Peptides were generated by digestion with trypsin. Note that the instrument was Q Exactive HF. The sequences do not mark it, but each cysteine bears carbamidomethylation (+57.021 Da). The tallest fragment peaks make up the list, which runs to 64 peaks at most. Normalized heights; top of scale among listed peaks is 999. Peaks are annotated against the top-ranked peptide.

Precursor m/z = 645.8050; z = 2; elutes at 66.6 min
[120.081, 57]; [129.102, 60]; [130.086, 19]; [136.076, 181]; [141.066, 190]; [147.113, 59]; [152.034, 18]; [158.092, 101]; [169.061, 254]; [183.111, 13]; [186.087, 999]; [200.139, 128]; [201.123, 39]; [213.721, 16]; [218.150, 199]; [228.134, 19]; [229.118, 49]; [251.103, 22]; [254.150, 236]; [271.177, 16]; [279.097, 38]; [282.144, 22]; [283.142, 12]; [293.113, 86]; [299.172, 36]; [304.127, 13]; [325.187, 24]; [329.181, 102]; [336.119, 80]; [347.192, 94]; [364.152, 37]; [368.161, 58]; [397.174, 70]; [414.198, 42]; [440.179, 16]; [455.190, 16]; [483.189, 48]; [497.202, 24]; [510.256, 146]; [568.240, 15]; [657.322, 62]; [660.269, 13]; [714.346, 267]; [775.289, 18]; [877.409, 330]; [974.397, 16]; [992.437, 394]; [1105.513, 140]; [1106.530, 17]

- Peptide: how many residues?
  Number of residues: 11.

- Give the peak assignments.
  147.113  y1
218.150  y2
347.192  y3
510.256  y4
657.322  y5
714.346  y6
877.409  y7
992.437  y8
1105.513  y9
186.087  b2
299.172  b3
414.198  b4
129.102  y1-H2O
130.086  y1-NH3
200.139  y2-H2O
201.123  y2-NH3
329.181  y3-H2O
169.061  b2-NH3
282.144  b3-NH3
397.174  b4-NH3
158.092  a2
271.177  a3
228.134  internal NI
229.118  internal ID
251.103  internal DY-CO
279.097  internal DY
293.113  internal YE
336.119  internal DYG
364.152  internal YEA
368.161  internal YGF
440.179  internal FYE
483.189  internal DYGF
497.202  internal GFYE
120.081  F immonium
136.076  Y immonium

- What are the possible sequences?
  ANIDYGFYEAK [99%]